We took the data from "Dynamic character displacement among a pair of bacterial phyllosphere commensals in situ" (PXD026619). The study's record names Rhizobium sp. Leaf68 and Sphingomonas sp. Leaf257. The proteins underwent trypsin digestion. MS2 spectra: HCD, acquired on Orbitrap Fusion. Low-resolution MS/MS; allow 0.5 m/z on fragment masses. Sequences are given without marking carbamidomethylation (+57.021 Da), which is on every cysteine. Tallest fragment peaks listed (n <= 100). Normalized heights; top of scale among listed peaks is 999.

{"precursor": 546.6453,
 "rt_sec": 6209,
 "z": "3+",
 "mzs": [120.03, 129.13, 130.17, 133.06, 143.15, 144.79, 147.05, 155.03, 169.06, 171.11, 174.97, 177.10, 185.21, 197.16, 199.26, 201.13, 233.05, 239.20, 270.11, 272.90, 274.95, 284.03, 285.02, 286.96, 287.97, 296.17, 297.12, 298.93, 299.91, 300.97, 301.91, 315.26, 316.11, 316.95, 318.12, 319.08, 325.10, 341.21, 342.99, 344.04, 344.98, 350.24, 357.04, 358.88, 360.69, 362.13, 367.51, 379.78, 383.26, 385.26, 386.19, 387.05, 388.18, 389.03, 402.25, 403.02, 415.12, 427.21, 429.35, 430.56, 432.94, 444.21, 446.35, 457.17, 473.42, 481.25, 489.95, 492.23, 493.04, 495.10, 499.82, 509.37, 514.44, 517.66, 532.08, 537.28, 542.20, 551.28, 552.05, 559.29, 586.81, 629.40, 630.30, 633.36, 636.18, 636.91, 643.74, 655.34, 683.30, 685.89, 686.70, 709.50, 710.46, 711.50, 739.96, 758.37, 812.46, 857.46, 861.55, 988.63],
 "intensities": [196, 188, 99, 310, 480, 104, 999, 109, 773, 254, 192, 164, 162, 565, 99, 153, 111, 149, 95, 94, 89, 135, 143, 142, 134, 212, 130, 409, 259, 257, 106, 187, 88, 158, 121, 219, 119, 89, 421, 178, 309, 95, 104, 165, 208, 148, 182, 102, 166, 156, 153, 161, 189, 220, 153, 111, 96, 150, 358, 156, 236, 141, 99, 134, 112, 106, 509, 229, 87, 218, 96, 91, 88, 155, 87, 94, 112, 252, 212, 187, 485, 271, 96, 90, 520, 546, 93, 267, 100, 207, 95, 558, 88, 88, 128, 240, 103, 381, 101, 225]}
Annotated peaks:
| m/z | ion |
|---|---|
| 492.23 | y(4) |
| 629.40 | y(5) |
| 758.37 | y(6) |
| 857.46 | y(7) |
| 429.35 | y(7)^2 |
| 551.28 | y(9)^2 |
| 586.81 | y(10)^2 |
| 636.18 | y(11)^2 |
| 685.89 | y(12)^2 |
| 489.95 | y(13)^3 |
| 171.11 | b(2) |
| 537.28 | b(6) |
| 143.15 | a(2) |
| 120.03 | imm(F) |
| 493.04 | y(4) M+1 |
| 630.30 | y(5) M+1 |
Best hit: AVPVVALMVEHGIFR
Probability: 0.99
Mods: none | Molecular formula: C76H124N20O18S | Calculated monoisotopic mass: 1636.9123 Da | Share of listed intensity explained: 23% | Bond coverage: 9 of 14 | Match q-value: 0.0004 | Precursor neutral mass: 1636.914 Da